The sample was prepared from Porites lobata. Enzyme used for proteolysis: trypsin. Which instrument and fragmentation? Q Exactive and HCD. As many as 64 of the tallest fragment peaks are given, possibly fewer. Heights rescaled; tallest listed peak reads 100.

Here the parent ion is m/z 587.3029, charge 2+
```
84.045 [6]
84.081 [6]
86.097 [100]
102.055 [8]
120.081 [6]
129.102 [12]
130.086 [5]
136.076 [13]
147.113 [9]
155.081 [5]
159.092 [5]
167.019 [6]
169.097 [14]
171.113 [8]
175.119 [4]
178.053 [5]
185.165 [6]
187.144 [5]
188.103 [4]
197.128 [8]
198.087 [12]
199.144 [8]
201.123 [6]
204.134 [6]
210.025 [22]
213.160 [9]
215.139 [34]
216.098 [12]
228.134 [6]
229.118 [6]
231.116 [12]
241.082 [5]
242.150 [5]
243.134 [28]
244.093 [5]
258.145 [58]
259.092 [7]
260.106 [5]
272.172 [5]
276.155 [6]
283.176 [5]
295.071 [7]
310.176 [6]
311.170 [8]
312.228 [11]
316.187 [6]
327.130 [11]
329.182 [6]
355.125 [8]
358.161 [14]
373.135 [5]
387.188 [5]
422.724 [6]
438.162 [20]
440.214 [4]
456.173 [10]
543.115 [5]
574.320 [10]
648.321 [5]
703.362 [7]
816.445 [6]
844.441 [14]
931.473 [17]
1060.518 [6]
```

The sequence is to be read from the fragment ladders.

The 2+ precursor ion, m/z 587.3029, has neutral mass 1172.591 Da.

y ladder, starting at 19.018 for water plus a proton, read from the C-terminus:
y1 147.113: +128.095 = K
y2 276.155: +129.042 = E
y(n) 574.320: +298.165 = an unresolved gap
y(n) 703.362: +129.042 = E
y(n) 816.445: +113.083 = L/I
y(n) 931.473: +115.028 = D
y(n) 1060.518: +129.045 = E
Mass difference, last y ion to MH+: 113.08 = L/I

The b ions, taken from the N-terminus, build up from a proton (1.007):
b2 243.134: +242.127 = a gap that could be E + L/I, or K + N
b3 358.161: +115.027 = D

Combined: LEDLE[gap 298.165]EK. These steps give only the mass of each gap. L stands for leucine or isoleucine, which have the same mass.

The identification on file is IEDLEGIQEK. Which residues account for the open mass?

The gap of 298.165 is GIQ, calculated 298.164.
The peptide's calculated mass is 1172.592 Da.

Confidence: 99%
Peak identities: y1 147.113, y2 276.155, y5 574.320, y6 703.362, y7 816.445, y8 931.473, y9 1060.518, b2 243.134, b3 358.161, y1-H2O 129.102, y1-NH3 130.086, y2-H2O 258.145, y3-NH3 387.188, a2 215.139, GI internal 171.113, DL-CO internal 201.123, DL internal 229.118, IQ internal 242.150, immonium E-H2O 84.045, immonium K-NH3 84.081, immonium L/I 86.097, immonium E 102.055